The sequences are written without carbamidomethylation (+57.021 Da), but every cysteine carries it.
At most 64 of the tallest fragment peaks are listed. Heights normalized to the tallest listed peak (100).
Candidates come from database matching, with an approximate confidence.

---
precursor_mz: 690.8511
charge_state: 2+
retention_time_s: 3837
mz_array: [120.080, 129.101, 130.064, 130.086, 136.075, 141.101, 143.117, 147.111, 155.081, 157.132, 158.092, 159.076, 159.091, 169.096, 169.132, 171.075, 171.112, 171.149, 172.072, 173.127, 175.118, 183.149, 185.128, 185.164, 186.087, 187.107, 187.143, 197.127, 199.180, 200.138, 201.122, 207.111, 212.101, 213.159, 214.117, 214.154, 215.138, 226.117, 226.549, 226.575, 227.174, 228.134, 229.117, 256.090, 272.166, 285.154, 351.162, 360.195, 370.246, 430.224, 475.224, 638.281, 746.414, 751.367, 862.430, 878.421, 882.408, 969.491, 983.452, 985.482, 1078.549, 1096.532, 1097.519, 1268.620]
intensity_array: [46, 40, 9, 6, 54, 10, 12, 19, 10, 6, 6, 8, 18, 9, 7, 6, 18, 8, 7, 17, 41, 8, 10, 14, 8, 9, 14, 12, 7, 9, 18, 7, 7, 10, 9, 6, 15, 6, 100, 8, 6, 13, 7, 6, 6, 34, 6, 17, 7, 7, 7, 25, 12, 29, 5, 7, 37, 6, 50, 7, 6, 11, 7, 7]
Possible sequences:
  LGNLTMIYDANR | 99%
Mods: none
Monoisotopic mass: 1379.6867 Da
Intensity explained: 35%
Cleavages seen: 9 of 11
Residues whose order the peaks leave open: L1-G2, A10-N11
Peak identities: [(136.075, "Y immonium"), (143.117, "a2"), (158.092, "y1-17"), (171.112, "b2"), (175.118, "y1"), (285.154, "b3"), (360.195, "y3"), (475.224, "y4"), (638.281, "y5"), (751.367, "y6"), (882.408, "y7"), (983.452, "y8"), (1096.532, "y9")]

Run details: Sample details: material: tomb wall material. Digestion of the proteins employed trypsin. What were the spectra measured on? Orbitrap Exploris 480.